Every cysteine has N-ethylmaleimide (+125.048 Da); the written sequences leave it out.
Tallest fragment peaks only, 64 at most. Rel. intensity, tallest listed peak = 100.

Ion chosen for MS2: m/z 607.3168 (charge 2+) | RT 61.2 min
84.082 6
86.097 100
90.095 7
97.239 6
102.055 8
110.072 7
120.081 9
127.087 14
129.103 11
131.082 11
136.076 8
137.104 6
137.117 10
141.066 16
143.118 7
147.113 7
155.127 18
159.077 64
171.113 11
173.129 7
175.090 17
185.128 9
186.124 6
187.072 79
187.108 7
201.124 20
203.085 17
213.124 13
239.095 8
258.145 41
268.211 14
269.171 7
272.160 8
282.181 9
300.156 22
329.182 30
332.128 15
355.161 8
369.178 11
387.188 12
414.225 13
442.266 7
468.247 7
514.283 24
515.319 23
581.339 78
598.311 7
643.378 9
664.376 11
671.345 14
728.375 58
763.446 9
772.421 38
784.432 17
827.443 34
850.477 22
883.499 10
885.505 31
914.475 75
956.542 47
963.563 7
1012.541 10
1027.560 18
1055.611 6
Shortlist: {"GELSVM(ox)PSEIK(+8)": "99%"}
Formula: C45[13C]6H88N10[15N]2O19S; Neutral mass: 1212.619 Da; Order taken from the database: G1-E2, P7-E9
Assigned peaks: 86.097 (Imm-L/I); 102.055 (Imm-E); 137.117 (y1-H2O); 155.127 (y1); 159.077 (a2); 173.129 (internal-LS-CO); 187.072 (b2); 187.108 (internal-SV); 201.124 (internal-LS); 268.211 (y2); 272.160 (a3); 300.156 (b3); 332.128 (internal-M(ox)PS); 369.178 (b4-H2O); 387.188 (b4); 414.225 (y7++); 468.247 (b5-H2O); 514.283 (y9++); 581.339 (y5); 598.311 (precursor-H2O++); 664.376 (y6-CH4SO); 728.375 (y6); 763.446 (y7-CH4SO); 827.443 (y7); 850.477 (y8-CH4SO); 914.475 (y8); 963.563 (y9-CH4SO); 1027.560 (y9)

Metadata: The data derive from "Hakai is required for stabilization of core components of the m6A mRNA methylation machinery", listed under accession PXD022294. This one is from Drosophila melanogaster. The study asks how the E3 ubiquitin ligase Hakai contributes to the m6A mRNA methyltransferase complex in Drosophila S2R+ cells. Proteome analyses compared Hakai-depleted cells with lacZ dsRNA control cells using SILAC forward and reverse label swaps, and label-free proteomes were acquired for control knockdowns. Sample conditions: strain: S2R+; material: cells; silac mix: Hakai knockdown (heavy) vs lacZ control knockdown (light), forward. Proteolysis: trypsin. Acquisition: HCD on Q Exactive Plus.